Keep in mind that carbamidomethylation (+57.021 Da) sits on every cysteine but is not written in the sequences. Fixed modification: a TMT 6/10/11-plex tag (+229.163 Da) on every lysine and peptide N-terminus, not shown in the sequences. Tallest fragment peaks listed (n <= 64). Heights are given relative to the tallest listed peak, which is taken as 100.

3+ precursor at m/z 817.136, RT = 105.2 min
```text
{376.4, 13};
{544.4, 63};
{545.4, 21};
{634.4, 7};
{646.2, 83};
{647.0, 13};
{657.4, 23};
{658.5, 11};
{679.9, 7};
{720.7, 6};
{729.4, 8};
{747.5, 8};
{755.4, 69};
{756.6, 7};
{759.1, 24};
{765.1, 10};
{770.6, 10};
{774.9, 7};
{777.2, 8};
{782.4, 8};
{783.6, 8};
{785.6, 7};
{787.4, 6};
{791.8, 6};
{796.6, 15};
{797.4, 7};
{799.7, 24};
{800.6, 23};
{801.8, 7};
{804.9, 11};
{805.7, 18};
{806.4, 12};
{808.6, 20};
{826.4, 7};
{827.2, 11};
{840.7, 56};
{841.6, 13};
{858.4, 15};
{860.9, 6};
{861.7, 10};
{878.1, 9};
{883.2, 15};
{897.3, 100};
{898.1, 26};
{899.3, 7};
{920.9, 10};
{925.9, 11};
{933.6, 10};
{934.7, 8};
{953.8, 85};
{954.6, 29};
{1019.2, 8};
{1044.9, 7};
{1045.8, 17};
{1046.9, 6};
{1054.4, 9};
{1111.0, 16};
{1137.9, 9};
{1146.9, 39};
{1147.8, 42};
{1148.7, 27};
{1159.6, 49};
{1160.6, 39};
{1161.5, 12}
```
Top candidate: IQEEEWDKYIIPAK 99%
Modified residues: only the fixed ones | Formula: C106[13C]12H184N21[15N]3O31 | Intensity explained: 52% | Bonds covered: 10 of 13 | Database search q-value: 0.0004 | Protein match: Rho guanine nucleotide exchange factor 28 (ARHGEF28, Q8N1W1) | Neutral mass: 2448.386 Da
Labelled peaks: 897.3 [b_10 2+] | 953.8 [b_11 2+] | 646.2 [y_7 2+] | 544.4 [y_3] | 840.7 [b_9 2+] | 1159.6 [b_7] | 1160.6 [b_7 isotope] | 759.1 [b_8 2+] | 657.4 [y_4] | 545.4 [y_3 isotope] | 796.6 [y_9 2+] | 858.4 [b_5] | 376.4 [y_1] | 658.5 [y_4 isotope] | 925.9 [y_11 2+] | 933.6 [y_6] | 770.6 [y_5] | 1054.4 [y_13 2+] | 729.4 [b_4] | 787.4 [y_9-H2O 2+] | 860.9 [y_10 2+]

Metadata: organism=Homo sapiens. Conditions of this sample: material: GFP-trap pulldown from cultured cells; treatment: GFP-trap pull-down; method: TMT 10plex, high-pH fractionated, SPS-MS3, Proteome Discoverer result file. Cleavage enzyme: trypsin. Fragmentation mode: CID. Fragments were measured at unit resolution, so match them within 0.5 m/z.